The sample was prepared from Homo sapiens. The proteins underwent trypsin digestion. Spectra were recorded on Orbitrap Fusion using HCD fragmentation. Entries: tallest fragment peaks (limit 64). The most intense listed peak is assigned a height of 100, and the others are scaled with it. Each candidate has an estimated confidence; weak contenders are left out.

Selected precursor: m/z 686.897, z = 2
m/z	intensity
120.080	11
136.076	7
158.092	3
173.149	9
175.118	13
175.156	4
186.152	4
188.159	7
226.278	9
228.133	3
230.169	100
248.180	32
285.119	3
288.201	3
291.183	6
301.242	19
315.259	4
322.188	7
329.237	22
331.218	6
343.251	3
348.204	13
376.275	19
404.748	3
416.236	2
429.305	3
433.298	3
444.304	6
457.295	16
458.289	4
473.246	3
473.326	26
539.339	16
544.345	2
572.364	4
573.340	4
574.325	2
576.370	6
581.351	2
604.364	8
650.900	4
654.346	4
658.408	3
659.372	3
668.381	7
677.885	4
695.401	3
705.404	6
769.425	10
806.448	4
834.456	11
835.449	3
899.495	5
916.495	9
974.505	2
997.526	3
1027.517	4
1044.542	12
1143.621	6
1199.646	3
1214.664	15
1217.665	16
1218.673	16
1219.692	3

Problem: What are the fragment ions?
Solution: 376.275 (y1 +K[+229.1629]), 539.339 (y2 +Y), 668.381 (y3 +E), 769.425 (y4 +T), 916.495 (y5 +F), 1044.542 (y6 +Q), 329.237 (b1 +[+229.1629]-V), 457.295 (b2 +Q), 604.364 (b3 +F), 705.404 (b4 +T), 834.456 (b5 +E), 997.526 (b6 +Y), 1027.517 (y6-NH3), 301.242 (a1), 429.305 (a2), 576.370 (a3), 677.885 (precursor-H2O++), 120.080 (immonium F), 136.076 (immonium Y), 230.169 (whole tag)

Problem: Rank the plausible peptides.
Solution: [+229.1629]-VQFTEYK[+229.1629]
Reliability: 99%